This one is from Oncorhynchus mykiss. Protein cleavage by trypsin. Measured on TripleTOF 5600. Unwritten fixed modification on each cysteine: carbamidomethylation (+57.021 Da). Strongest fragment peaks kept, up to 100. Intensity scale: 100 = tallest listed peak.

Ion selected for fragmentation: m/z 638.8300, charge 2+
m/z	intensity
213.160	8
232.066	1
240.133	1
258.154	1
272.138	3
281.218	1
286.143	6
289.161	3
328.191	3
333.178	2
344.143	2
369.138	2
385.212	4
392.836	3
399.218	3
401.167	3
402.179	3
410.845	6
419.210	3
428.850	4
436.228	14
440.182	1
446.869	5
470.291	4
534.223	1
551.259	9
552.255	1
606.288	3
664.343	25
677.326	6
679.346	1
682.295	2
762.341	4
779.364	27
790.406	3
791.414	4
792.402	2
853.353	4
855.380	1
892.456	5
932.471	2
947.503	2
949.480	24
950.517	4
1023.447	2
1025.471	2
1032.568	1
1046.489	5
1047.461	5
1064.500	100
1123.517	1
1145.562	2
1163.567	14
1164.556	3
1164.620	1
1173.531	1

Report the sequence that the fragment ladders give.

The precursor at m/z 638.8300, charge 2+, has a neutral mass of 1275.645 Da.

y ladder, read from the C-terminal end, beginning with water plus a proton (19.018):
y2 289.161: +270.143 = perhaps N + R (order unknown)
y3 436.228: +147.067 = F
y4 551.259: +115.031 = D
y5 664.343: +113.084 = L/I
y6 779.364: +115.021 = D
y7 892.456: +113.092 = L/I
y8 949.480: +57.024 = G
y9 1064.500: +115.020 = D
y10 1163.567: +99.067 = V
From the last y ion up to MH+: 113.09 = L/I

b ions: N-terminus first, starting mass one proton (1.007):
b2 213.160: +212.153 = perhaps L/I + V (order unknown)
b3 328.191: +115.031 = D
b4 385.212: +57.021 = G

Combined: LVDGLDLDF<gap 270.143>. These steps give only the mass of each gap. Leu and Ile weigh the same, so both are written L.

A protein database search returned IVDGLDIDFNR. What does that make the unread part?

NR accounts for the 270.143 gap (calc. 270.144).
The peptide's calculated mass is 1275.646 Da.

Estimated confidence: secure
Explained peaks:
y2 +NR	289.161
y3 +F	436.228
y4 +D	551.259
y5 +I	664.343
y6 +D	779.364
y7 +L	892.456
y8 +G	949.480
y9 +D	1064.500
y10 +V	1163.567
b2 +IV	213.160
b3 +D	328.191
b4 +G	385.212
y2-NH3	272.138
y3-NH3	419.210
y4-NH3	534.223
y6-NH3	762.341
y9-H2O	1046.489
y9-NH3	1047.461
y10-H2O	1145.562
DID internal	344.143
DGLD internal	401.167